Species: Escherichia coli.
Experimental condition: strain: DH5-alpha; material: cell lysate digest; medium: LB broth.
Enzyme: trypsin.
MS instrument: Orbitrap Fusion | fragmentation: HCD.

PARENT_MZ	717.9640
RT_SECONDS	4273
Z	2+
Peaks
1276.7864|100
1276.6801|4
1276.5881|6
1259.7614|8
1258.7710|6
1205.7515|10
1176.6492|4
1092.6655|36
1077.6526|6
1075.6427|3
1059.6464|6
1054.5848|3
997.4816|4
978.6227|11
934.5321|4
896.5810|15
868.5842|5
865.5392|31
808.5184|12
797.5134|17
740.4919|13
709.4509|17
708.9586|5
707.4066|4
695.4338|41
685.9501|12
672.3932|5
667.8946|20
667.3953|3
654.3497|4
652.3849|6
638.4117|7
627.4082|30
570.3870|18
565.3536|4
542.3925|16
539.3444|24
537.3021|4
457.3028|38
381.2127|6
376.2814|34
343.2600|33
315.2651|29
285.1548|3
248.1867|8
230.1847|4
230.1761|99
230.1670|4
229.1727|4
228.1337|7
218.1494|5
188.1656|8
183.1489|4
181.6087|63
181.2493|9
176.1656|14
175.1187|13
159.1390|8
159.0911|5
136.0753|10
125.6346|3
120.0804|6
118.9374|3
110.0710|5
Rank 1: (tmt)-INLGIGVYK(tmt)
ID confidence: very strong
Mods: a TMT 6/10/11-plex tag on the N-terminus and a TMT 6/10/11-plex tag on K9 | Molecular formula: C62[13C]8H117N13[15N]2O16 | Monoisotopic mass: 1433.9012 Da | Error: +8.5 ppm | Share of listed intensity explained: 48% | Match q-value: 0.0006 | Source protein: Aspartate aminotransferase (aspC, P00509) | Organism: Escherichia coli | Measured neutral mass: 1433.913 Da
Matched peaks: imm(Y) (136.0753); internal NL (228.1337); a1 (315.2651); b1 (343.2600); y1 (376.2814); b2 (457.3028); y2 (539.3444); a3 (542.3925); b3 (570.3870); b4 (627.4082); y3 (638.4117); y4 (695.4338); prec-H2O(2+) (708.9586); prec-NH3(2+) (709.4509); b5 (740.4919); b6 (797.5134); y5 (808.5184); y6 (865.5392); a7 (868.5842); b7 (896.5810); y7 (978.6227); b8 (1059.6464); y8-NH3 (1075.6427); y8 (1092.6655)